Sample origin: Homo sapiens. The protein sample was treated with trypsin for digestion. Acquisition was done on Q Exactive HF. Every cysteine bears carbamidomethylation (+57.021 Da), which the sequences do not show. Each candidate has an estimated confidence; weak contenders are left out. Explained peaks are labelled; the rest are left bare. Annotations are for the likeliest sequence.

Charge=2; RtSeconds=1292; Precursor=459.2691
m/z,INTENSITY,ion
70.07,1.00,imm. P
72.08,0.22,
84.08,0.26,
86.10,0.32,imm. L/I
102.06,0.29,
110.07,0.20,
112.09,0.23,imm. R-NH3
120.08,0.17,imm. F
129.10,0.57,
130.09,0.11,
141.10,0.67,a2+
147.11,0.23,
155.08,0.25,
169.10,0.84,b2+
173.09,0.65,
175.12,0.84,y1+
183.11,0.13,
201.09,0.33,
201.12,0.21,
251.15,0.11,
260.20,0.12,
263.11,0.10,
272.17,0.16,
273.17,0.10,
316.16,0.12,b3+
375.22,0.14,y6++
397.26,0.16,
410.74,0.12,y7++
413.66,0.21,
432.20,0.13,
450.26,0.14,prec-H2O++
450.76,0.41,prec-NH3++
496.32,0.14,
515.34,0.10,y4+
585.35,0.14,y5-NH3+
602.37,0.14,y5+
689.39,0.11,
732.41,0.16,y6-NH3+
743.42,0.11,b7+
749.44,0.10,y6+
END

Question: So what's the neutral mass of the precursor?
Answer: The m/z less the proton mass (1.00728), all multiplied by 2, is 916.524 Da.

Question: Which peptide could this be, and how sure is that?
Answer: PAFSAIRR
Match probability: 0.99